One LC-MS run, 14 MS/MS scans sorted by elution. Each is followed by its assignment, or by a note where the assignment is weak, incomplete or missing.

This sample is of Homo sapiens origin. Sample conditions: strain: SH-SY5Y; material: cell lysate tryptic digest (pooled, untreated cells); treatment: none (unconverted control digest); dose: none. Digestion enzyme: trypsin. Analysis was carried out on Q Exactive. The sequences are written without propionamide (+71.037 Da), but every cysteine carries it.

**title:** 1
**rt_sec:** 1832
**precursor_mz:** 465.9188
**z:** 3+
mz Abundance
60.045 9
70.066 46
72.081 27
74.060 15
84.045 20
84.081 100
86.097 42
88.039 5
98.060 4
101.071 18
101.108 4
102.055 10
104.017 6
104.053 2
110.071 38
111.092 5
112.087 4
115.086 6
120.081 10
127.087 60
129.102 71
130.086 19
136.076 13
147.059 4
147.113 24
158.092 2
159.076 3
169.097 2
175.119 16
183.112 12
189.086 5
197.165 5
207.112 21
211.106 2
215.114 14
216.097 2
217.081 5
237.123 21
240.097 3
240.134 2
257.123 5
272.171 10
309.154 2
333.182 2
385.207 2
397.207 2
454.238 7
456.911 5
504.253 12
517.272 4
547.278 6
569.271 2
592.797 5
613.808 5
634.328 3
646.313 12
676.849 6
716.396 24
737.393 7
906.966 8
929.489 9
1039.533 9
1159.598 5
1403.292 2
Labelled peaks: y1 +K = 147.113, y1++ = 74.060, y6 = 737.393, y8 +CK = 1039.533, y10++ +LD = 634.328, y1-H2O = 129.102, y1-NH3 = 130.086, y9-NH3++ = 569.271, a1 = 101.108, imm P = 70.066, imm Q-NH3 = 84.045, imm K-NH3 = 84.081, imm L/I = 86.097, imm D = 88.039, imm Q = 101.071, imm H = 110.071
Top hit: KLDCKPDQHLK
Conf.: 90%
Could also be: none found

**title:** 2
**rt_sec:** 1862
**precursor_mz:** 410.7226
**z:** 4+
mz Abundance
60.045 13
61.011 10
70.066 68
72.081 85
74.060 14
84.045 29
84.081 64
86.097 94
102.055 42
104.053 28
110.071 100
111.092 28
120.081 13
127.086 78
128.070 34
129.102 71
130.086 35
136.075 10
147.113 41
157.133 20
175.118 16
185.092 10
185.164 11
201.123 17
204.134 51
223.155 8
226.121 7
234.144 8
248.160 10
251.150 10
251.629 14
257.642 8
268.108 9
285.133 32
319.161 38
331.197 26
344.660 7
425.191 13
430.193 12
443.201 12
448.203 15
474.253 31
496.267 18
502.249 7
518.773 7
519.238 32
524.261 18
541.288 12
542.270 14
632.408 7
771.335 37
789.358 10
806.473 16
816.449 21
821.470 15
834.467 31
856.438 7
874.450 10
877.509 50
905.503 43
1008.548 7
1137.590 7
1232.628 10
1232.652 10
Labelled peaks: y1 +K = 147.113, y1++ = 74.060, y2 +T = 248.160, b4+++ = 175.118, b7 +HSS = 834.467, b8 +A = 905.503, b9++ +M = 518.773, y1-H2O = 129.102, y1-NH3 = 130.086, b7-H2O = 816.449, a7 = 806.473, a8 = 877.509, imm S = 60.045, imm P = 70.066, imm V = 72.081, imm E-H2O = 84.045, imm K-NH3 = 84.081, imm L/I = 86.097, imm E = 102.055, imm M = 104.053, imm H = 110.071
Top hit: RRPLHSSAMEVQTK
Conf.: 90%
Could also be: none found

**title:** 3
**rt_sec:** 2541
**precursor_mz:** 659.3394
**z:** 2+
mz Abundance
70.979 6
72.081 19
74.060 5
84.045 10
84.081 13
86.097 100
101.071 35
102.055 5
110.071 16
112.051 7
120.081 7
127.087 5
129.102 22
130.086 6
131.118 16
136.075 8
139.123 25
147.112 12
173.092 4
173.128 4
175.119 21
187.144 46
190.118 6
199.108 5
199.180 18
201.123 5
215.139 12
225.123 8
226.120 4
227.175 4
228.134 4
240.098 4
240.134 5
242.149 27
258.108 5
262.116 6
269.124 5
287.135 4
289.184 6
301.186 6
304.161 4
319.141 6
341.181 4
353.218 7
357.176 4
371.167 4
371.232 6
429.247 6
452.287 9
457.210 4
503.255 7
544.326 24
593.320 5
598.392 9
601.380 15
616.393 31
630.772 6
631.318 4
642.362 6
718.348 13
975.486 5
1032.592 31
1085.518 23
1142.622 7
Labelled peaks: y1 +R = 175.119, y2 +E = 304.161, y4 +AQ = 503.255, y5 +Q = 631.318, y6 +S = 718.348, y9 +GTV = 975.486, b2 +TL = 215.139, y2-NH3 = 287.135, a1 = 74.060, a2 = 187.144, imm V = 72.081, imm E-H2O = 84.045, imm L/I = 86.097, imm Q = 101.071, imm E = 102.055
Top hit: TLQGTVSQAQER
Conf.: 99%
Could also be: none found

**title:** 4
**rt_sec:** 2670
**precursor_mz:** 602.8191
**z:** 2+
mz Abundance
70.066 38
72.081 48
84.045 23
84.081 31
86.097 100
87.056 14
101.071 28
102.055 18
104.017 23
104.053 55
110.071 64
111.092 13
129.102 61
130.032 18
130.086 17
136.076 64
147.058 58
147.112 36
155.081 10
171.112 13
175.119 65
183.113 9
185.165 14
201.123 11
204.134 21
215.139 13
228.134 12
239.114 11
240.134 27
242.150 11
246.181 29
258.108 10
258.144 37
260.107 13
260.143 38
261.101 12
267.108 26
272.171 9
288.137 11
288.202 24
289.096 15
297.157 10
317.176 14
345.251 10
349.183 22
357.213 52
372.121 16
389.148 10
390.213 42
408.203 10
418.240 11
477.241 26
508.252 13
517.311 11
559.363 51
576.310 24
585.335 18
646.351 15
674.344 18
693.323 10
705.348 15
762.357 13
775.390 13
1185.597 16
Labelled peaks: y1 +K = 147.112, y2 +V = 246.181, y3 +V = 345.251, b2 +NC = 289.096, y1-H2O = 129.102, y1-NH3 = 130.086, a1 = 87.056, a2 = 261.101, imm V = 72.081, imm Q-NH3 = 84.045, imm K-NH3 = 84.081, imm L/I = 86.097, imm Q = 101.071
Top hit: NCIAQTSAVVK
Conf.: 90%
Could also be: none found
Likely interfering peptide: HELQANCYEEVKDR/3 at m/z 602.28, with y1 = 175.119, b2 = 267.108, y3 = 418.240, b4 = 508.252, y4 = 517.311, y5 = 646.351, y6 = 775.390

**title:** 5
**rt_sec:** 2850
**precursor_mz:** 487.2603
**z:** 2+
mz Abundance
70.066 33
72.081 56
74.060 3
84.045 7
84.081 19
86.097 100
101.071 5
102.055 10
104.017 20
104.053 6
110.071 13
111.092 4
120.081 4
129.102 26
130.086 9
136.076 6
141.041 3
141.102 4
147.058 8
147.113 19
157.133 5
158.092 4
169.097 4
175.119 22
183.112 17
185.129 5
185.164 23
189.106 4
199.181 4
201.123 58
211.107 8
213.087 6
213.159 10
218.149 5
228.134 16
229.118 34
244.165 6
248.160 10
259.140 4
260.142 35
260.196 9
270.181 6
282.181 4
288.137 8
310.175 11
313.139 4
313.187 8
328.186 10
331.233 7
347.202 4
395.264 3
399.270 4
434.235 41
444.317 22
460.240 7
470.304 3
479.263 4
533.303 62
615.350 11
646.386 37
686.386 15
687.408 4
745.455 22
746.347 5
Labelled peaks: y1 +R = 175.119, y5 = 615.350, y6 +A = 686.386, b2 +CI = 288.137, y1-NH3 = 158.092, a1 = 147.058, a2 = 260.142, int(IAP) = 282.181, imm P = 70.066, imm T = 74.060, imm E-H2O = 84.045, imm L/I = 86.097, imm E = 102.055
Top hit: CIAPETLR
Conf.: 90%
Could also be: none found
Likely interfering peptide: EVVIVSATR/2 at m/z 487.29, with b2 = 229.118, b3 = 328.186, y3 = 347.202, y4 = 434.235, y5 = 533.303, y6 = 646.386, y7 = 745.455

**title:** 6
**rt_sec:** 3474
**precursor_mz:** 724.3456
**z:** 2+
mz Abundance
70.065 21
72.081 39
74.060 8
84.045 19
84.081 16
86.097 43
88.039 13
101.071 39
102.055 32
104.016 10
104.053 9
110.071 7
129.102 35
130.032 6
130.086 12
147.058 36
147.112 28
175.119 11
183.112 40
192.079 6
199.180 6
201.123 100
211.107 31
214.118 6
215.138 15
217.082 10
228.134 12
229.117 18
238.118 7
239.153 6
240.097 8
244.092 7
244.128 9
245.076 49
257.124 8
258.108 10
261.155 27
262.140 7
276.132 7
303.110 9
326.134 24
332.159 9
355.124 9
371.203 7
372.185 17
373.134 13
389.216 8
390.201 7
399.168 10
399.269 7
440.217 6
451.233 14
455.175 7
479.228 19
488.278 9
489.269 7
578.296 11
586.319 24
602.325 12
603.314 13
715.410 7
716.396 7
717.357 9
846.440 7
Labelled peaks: y1 +K = 147.112, y2 +N = 261.155, y3 +Q = 389.216, y4 +V = 488.278, y5 +N = 602.325, y6 +L = 715.410, y7 +M = 846.440, b2 +EV = 229.117, y1-H2O = 129.102, y1-NH3 = 130.086, y2-NH3 = 244.128, y3-H2O = 371.203, y3-NH3 = 372.185, b2-H2O = 211.107, b3-H2O = 326.134, b4-H2O = 455.175, a1 = 102.055, a2 = 201.123, int(NV) = 214.118, int(DE-CO) = 217.082, int(LN) = 228.134, int(EQ-H2O) = 240.097, int(DE) = 245.076, int(EQ) = 258.108, int(DEQ-H2O) = 355.124, int(DEQ) = 373.134, imm V = 72.081, imm E-H2O = 84.045, imm K-NH3 = 84.081, imm L/I = 86.097, imm D = 88.039, imm Q = 101.071, imm M = 104.053
Top hit: EVDEQMLNVQNK via the M+1 peak
Conf.: 90%
Could also be: none found

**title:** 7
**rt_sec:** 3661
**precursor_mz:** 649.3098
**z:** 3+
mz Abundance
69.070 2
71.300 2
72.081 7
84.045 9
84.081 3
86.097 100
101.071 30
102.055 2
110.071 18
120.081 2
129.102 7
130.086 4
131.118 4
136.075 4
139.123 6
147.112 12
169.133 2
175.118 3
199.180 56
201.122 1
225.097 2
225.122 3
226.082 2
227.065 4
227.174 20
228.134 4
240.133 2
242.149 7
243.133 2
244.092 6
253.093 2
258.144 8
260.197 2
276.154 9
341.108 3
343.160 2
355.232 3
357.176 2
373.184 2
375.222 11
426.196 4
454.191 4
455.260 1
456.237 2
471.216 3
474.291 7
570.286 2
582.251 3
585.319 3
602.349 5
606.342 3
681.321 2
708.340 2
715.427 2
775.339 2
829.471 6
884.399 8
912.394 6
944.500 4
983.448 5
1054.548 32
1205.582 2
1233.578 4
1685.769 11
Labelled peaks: y6++ = 357.176, b3 +RTD = 373.184, b6 +LCD = 775.339, b7 +H = 912.394, b8 +A = 983.448, b10 +LH = 1233.578, b14 = 1685.769, y2-H2O = 243.133, y5-H2O = 582.251, b12-H2O++ = 708.340, a7 = 884.399, a10 = 1205.582, imm E-H2O = 84.045, imm L/I = 86.097, imm E = 102.055, imm H = 110.071
Top hit: RTDLCDHALHISHDEL
Conf.: 90%
Could also be: none found
Likely interfering peptide: ILQDGGLQVVEK/2 at m/z 649.87, with y1 = 147.112, b2 = 227.174, y2 = 276.154, b3 = 355.232, y3 = 375.222, y4 = 474.291, y5 = 602.349, y8 = 829.471, y9 = 944.500

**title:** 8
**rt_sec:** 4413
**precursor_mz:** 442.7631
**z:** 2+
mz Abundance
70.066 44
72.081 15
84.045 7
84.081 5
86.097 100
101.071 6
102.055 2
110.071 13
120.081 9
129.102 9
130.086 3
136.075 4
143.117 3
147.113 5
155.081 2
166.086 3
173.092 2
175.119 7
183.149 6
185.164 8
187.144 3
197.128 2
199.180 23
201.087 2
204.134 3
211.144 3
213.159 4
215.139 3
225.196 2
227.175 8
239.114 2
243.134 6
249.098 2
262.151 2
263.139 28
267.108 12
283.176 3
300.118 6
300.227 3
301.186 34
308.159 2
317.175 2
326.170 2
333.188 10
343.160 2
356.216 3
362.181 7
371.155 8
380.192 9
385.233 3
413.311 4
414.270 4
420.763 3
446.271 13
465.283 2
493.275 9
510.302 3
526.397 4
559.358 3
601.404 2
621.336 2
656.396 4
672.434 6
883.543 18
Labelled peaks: y1 +R = 175.119, y2 +S = 262.151, y3 +A = 333.188, y4 +L = 446.271, y5 +L = 559.358, y6 +L = 672.434, b3 +[-17.0265]-QTL = 326.170, b3-H2O = 308.159, a1 = 84.045, imm L/I = 86.097, imm Q = 101.071
Top hit: [-17.0265]-QTLLLASR
Conf.: 99%
Could also be: none found
Likely interfering peptide: LLELLPGK/2 at m/z 441.79, with y1 = 147.113, y2 = 204.134, b2 = 227.175, y3 = 301.186, b3 = 356.216, y4 = 414.270, y6 = 656.396

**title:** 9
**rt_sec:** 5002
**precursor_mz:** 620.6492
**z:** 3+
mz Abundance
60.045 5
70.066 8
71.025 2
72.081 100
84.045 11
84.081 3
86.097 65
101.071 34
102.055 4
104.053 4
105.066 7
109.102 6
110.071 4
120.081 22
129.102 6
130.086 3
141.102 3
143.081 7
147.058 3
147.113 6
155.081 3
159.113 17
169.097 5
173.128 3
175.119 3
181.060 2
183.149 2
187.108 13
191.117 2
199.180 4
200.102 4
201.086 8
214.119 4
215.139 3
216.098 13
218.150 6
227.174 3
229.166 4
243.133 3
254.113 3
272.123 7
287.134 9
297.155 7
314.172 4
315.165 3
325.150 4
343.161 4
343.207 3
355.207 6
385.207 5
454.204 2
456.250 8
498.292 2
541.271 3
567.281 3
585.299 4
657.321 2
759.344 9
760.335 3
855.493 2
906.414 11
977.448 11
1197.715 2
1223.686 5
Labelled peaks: y1 +K = 147.113, y2 +A = 218.150, y3 +H = 355.207, y5 +ET = 585.299, y6 +C = 759.344, y7 +F = 906.414, y8 +A = 977.448, b2 +VS = 187.108, b3 +Q = 315.165, b7 = 657.321, y1-H2O = 129.102, y1-NH3 = 130.086, b2-H2O = 169.097, b3-H2O = 297.155, a2 = 159.113, int(AA) = 143.081, int(LL-CO) = 199.180, int(QA) = 200.102, int(AE) = 201.086, int(AAA) = 214.119, int(EL-CO) = 215.139, int(SQ) = 216.098, int(LL) = 227.174, int(EL) = 243.133, int(AAE-H2O) = 254.113, int(AAE) = 272.123, int(SQA) = 287.134, int(AEL) = 314.172, int(AAAE) = 343.161, int(AAEL) = 385.207, imm S = 60.045, imm V = 72.081, imm E-H2O = 84.045, imm K-NH3 = 84.081, imm L/I = 86.097, imm Q = 101.071, imm E = 102.055, imm H = 110.071, imm F = 120.081
Top hit: VSQAAAELLAFCETHAK
Conf.: 99%
Could also be: none found

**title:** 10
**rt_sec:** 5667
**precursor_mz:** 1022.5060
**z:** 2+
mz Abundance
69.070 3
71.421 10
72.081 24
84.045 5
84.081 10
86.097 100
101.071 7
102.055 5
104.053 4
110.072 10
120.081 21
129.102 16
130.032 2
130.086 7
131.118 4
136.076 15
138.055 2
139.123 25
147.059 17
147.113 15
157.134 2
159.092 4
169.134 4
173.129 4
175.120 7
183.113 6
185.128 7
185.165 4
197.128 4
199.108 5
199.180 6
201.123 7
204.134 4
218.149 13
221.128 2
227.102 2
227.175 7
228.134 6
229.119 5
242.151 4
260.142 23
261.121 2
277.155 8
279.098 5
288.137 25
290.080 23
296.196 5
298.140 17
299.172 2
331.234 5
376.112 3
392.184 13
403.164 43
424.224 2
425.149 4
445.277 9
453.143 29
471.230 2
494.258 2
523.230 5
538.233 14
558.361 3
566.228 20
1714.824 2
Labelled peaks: y1 +K = 147.113, y2 +A = 218.149, y3 +L = 331.234, y4 +N = 445.277, y5 +L = 558.361, b2 +IC = 288.137, b3 +D = 403.164, b4 +Y = 566.228, y1-H2O = 129.102, y1-NH3 = 130.086, y2-NH3 = 201.123, y10-H2O++ = 494.258, a2 = 260.142, a4 = 538.233, int(AL-CO) = 157.134, int(AL) = 185.128, int(LN) = 228.134, int(YL) = 277.155, int(DY) = 279.098, int(CD) = 290.080, int(ALN) = 299.172, int(DYL) = 392.184, int(YLF) = 424.224, int(CDY) = 453.143, imm V = 72.081, imm K-NH3 = 84.081, imm L/I = 86.097, imm F = 120.081, imm Y = 136.076
Top hit: ICDYLFNVSDSSALNLAK
Conf.: 90%
Could also be: none found

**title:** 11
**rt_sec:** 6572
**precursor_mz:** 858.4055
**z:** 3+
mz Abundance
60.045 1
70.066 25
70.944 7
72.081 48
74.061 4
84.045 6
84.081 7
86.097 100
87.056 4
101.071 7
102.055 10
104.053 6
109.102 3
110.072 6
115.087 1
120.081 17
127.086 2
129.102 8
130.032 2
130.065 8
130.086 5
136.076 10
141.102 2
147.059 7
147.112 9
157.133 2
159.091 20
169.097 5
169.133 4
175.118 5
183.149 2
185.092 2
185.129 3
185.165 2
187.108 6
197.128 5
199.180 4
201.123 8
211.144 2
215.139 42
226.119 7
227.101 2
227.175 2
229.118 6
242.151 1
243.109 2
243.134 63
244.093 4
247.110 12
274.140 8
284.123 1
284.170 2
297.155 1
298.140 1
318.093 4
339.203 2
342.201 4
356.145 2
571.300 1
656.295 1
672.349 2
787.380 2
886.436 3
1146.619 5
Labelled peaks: y1 +K = 147.112, y1++ = 74.061, y2 +H = 284.170, y4 +CL = 571.300, y5 +T = 672.349, y6 +D = 787.380, y7 +V = 886.436, b2 +LE = 243.134, b3 +V = 342.201, y1-H2O = 129.102, y1-NH3 = 130.086, a2 = 215.139, int(VS-H2O) = 169.097, int(VS) = 187.108, int(EV-CO) = 201.123, int(EV) = 229.118, int(EN) = 244.093, int(SDD) = 318.093, imm S = 60.045, imm V = 72.081, imm E-H2O = 84.045, imm K-NH3 = 84.081, imm L/I = 86.097, imm N = 87.056, imm E = 102.055, imm H = 110.072, imm W = 159.091
Top hit: LEVSDDLENVCNWVVDTCLHK
Conf.: 90%
Could also be: none found

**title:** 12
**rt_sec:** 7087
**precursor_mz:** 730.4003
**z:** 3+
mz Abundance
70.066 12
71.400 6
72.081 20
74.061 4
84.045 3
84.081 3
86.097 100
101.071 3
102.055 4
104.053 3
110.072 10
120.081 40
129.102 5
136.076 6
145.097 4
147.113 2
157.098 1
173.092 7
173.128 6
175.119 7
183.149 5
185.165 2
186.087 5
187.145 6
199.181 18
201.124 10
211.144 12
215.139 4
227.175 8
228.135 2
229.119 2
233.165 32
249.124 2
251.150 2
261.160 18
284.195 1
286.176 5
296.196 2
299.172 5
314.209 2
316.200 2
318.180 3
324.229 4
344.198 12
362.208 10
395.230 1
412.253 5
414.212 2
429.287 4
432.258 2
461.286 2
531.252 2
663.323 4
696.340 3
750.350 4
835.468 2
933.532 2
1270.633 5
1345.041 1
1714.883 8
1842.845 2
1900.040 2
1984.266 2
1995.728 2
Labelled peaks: y1 +R = 175.119, y4 +GSL = 432.258, y6 +GC = 663.323, y7 +S = 750.350, y12++ = 696.340, y15 +PLL = 1714.883, b2 +LF = 261.160, b3 +T = 362.208, b3-H2O = 344.198, a2 = 233.165, int(SL-CO) = 173.128, int(LP-CO) = 183.149, int(TL-CO) = 187.145, int(LL-CO) = 199.181, int(SL) = 201.124, int(LP) = 211.144, int(TL) = 215.139, int(LL) = 227.175, int(EV) = 229.119, int(FT) = 249.124, int(LH) = 251.150, int(LPL) = 324.229, int(LHY) = 414.212, int(PLLH) = 461.286, imm P = 70.066, imm V = 72.081, imm T = 74.061, imm E-H2O = 84.045, imm L/I = 86.097, imm E = 102.055, imm H = 110.072, imm F = 120.081, imm Y = 136.076
Top hit: LFTLPLLHYLEVSGCGSLR
Conf.: 90%
Could also be: none found

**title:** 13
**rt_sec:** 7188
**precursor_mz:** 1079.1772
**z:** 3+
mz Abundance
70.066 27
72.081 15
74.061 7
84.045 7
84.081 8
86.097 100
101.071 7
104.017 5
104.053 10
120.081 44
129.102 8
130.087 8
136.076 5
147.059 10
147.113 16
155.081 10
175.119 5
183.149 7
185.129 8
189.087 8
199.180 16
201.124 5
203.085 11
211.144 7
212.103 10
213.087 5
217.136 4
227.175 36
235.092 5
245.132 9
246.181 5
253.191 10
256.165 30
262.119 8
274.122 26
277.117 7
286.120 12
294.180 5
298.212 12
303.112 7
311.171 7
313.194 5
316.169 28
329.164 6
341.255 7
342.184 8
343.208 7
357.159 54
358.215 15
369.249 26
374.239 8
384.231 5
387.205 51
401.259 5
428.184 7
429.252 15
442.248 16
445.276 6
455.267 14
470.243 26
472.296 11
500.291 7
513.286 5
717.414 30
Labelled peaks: y1 +K = 147.113, y1++ = 74.061, y2 +V = 246.181, y4 +GA = 374.239, y5 +A = 445.276, b2 +FN = 262.119, y1-H2O = 129.102, y1-NH3 = 130.087, imm P = 70.066, imm V = 72.081, imm E-H2O = 84.045, imm K-NH3 = 84.081, imm L/I = 86.097, imm Q = 101.071, imm F = 120.081
Top hit: FNVGEDCPVFDGLFEFCQLSTGGSVAGAVK
Conf.: 60%
Could also be: none found

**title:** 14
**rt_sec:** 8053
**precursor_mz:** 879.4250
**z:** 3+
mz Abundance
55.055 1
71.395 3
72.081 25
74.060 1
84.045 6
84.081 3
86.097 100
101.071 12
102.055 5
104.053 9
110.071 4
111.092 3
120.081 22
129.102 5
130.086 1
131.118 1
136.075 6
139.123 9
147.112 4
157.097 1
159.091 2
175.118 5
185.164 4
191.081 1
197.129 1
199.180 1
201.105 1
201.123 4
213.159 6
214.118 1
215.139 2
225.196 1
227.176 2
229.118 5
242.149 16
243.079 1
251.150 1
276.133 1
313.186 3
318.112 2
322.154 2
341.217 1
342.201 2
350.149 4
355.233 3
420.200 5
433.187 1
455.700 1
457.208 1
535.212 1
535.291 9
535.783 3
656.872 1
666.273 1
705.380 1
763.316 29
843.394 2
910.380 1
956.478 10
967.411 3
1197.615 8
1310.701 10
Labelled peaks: y1 +R = 175.118, y3 +AC = 420.200, y5 +MD = 666.273, y6 +P = 763.316, y7 +F = 910.380, y7++ = 455.700, y8 +G = 967.411, b8 = 843.394, b9 +I = 956.478, b11 +IQ = 1197.615, b12 +L = 1310.701, int(VI-CO) = 185.164, int(II-CO) = 199.180, int(LD-CO) = 201.123, int(VI) = 213.159, int(II) = 227.176, int(LD) = 229.118, int(IQ) = 242.149, int(EMG) = 318.112, int(QLV) = 341.217, int(LVE) = 342.201, int(IIQ) = 355.233, int(MGFP) = 433.187, int(PMLD) = 457.208, imm V = 72.081, imm E-H2O = 84.045, imm L/I = 86.097, imm Q = 101.071, imm E = 102.055, imm M = 104.053, imm F = 120.081
Top hit: APMLDESVIIQLVEMGFPMDACR
Conf.: 90%
Could also be: none found